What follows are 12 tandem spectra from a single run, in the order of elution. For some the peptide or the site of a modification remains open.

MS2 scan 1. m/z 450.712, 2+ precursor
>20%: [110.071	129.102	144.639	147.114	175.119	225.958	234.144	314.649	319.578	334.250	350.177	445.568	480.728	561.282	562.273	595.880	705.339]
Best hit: unassigned
Neutral mass: 899.409 Da

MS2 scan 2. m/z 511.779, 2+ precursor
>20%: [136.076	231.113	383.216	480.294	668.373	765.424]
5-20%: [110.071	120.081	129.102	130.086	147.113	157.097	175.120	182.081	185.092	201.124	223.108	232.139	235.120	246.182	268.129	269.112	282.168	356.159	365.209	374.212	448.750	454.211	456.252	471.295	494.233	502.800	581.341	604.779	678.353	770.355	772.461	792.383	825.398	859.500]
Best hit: YSSLTPVQK - 0.75
Neutral mass: 1021.543 Da
Fragment assignments: 129.102: y1-H2O | 130.086: y1-NH3 | 136.076: imm Y | 147.113: y1 | 223.108: a2 | 471.295: y4 | 772.461: y7 | 859.500: y8

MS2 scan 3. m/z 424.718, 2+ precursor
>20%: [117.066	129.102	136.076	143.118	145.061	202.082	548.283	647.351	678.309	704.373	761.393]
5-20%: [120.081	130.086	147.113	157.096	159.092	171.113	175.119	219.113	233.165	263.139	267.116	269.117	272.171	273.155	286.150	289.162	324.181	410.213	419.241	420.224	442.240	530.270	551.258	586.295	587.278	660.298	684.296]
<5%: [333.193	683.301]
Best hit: SGGNLSGTR - 0.65
Neutral mass: 847.421 Da
Fragment assignments: 117.066: a2 | 145.061: b2 | 175.119: y1 | 202.082: b3 | 324.181: y6^2+ | 333.193: y3 | 420.224: y4 | 647.351: y6 | 704.373: y7 | 761.393: y8

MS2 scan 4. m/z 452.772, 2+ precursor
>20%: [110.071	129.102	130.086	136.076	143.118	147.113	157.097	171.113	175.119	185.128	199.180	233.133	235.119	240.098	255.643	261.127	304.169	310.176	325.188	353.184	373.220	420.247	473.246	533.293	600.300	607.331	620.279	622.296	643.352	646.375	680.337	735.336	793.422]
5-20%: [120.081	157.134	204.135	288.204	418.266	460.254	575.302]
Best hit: LALPHPTR - 0.80
Neutral mass: 903.529 Da
Fragment assignments: 110.071: imm H | 157.134: a2 | 175.119: y1 | 185.128: b2 | 255.643: y4^2+ | 304.169: y5^2+ | 373.220: y3 | 607.331: y5

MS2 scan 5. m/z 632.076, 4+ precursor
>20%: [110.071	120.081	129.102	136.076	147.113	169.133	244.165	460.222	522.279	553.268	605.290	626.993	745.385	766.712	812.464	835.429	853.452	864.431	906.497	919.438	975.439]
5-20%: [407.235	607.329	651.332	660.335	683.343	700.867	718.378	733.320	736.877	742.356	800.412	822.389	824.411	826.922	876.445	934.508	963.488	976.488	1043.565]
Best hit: VKGDIEFHNVTFYYPSRPEVK - 0.60
Neutral mass: 2524.275 Da
Fragment assignments: 110.071: imm H | 120.081: imm F | 129.102: y1-H2O | 136.076: imm Y | 147.113: y1 | 766.712: y19^3+ | 800.412: y13^2+ | 812.464: y7
Probably co-isolated: ILHVEGGEVSGTIDDSIR, 3+, precursor 632.99. Ions: 605.290: y5 | 718.378: y6 | 835.429: b8 | 876.445: y8

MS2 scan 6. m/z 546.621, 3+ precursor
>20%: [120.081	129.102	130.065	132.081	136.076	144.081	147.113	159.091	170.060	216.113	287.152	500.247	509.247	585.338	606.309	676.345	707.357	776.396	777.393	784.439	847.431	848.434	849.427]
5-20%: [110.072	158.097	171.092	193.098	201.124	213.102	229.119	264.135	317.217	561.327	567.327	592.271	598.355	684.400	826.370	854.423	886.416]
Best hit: KLLDQWFTTTQEK - 0.90
Monoisotopic mass: 1636.8461 Da; Backbone bonds with an ion: 5 of 12; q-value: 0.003; Neutral mass: 1636.841 Da; Order not fixed by the main ion series: K1-Q5, T9-E12
Fragment assignments: 120.081: imm F | 129.102: y1-H2O | 147.113: y1 | 159.091: imm W | 598.355: b5 | 606.309: y5 | 707.357: y6 | 784.439: b6 | 854.423: y7

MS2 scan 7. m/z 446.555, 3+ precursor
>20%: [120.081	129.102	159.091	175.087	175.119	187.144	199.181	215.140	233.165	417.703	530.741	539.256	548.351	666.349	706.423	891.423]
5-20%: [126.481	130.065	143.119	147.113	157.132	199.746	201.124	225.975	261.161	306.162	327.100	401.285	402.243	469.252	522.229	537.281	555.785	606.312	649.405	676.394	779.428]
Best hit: IFWGNNHFFR - 0.90
Monoisotopic mass: 1336.6465 Da; Backbone bonds with an ion: 6 of 9; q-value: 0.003; Neutral mass: 1336.643 Da; Order not fixed by the main ion series: I1-F2
Fragment assignments: 120.081: imm F | 159.091: imm W | 175.119: y1 | 233.165: a2 | 261.161: b2 | 417.703: y6^2+ | 469.252: y3 | 530.741: y8-NH3^2+ | 539.256: y8^2+ | 606.312: y4 | 891.423: y7

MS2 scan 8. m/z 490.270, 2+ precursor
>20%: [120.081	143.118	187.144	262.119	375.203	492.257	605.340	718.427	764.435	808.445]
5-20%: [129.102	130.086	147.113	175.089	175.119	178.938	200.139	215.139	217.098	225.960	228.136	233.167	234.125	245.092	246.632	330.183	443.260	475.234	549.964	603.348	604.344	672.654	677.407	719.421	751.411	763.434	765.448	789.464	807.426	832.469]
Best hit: FNILPGYR - 0.95
Monoisotopic mass: 978.5287 Da; Backbone bonds with an ion: 5 of 7; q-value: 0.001; Protein's organism: Scophthalmus maximus; Neutral mass: 978.525 Da; Order not fixed by the main ion series: P5-Y7
Fragment assignments: 120.081: imm F | 175.119: y1 | 200.139: internal NI-CO | 228.136: internal NI | 234.125: a2 | 245.092: b2-NH3 | 246.632: y4^2+ | 262.119: b2 | 375.203: b3 | 475.234: y4-NH3 | 492.257: y4 | 605.340: y5 | 718.427: y6 | 832.469: y7

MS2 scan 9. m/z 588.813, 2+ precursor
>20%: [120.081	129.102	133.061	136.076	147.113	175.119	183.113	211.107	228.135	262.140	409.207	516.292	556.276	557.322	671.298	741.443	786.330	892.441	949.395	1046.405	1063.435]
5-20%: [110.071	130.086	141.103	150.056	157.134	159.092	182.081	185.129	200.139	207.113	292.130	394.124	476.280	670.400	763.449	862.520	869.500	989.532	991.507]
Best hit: SGYQALPWVR - 0.90
Monoisotopic mass: 1175.6087 Da; Backbone bonds with an ion: 5 of 9; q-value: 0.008; Neutral mass: 1175.611 Da; Order not fixed by the main ion series: S1-Y3, P7-V9
Fragment assignments: 136.076: imm Y | 159.092: imm W | 175.119: y1 | 557.322: y4 | 670.400: y5 | 741.443: y6 | 869.500: y7
Probably co-isolated: INYDDFFDK, 2+, precursor 588.77. Ions: 147.113: y1 | 228.135: b2 | 262.140: y2 | 409.207: y3 | 556.276: y4 | 786.330: y6 | 949.395: y7 | 1063.435: y8

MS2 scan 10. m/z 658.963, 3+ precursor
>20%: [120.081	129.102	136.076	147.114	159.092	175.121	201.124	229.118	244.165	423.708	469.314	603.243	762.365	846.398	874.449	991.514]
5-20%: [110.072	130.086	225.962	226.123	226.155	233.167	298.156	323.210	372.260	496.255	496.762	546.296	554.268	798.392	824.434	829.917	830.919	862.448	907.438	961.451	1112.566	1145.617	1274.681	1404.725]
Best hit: EVWQEGDGLDPQDFDPK - 0.85
Monoisotopic mass: 1973.8643 Da; Backbone bonds with an ion: 4 of 16; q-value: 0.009; Neutral mass: 1973.867 Da; Order not fixed by the main ion series: E1-V2, W3-D10, P11-D15
Fragment assignments: 120.081: imm F | 129.102: y1-H2O | 130.086: y1-NH3 | 147.114: y1 | 159.092: imm W | 201.124: a2 | 226.155: y2-H2O | 229.118: b2 | 244.165: y2 | 423.708: y7^2+ | 603.243: internal PQDFD | 846.398: y7

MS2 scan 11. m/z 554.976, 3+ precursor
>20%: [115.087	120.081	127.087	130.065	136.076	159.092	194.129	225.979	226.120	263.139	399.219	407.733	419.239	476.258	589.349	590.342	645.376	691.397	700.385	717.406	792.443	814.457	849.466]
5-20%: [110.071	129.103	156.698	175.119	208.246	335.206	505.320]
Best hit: none found
Neutral mass: 1661.906 Da

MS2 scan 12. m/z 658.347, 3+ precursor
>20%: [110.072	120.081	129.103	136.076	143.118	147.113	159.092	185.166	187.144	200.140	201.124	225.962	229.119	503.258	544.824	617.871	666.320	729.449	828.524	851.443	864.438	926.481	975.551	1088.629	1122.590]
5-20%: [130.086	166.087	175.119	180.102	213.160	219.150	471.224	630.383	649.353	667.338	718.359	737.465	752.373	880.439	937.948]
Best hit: no reliable match
Neutral mass: 1972.019 Da

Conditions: This one is from Scophthalmus maximus. Conditions of this sample: material: liver lipid droplets; time: 48 hours post-injection; treatment: PBS injection (control). Protease for the digest: trypsin. Measured on Q Exactive HF (HCD).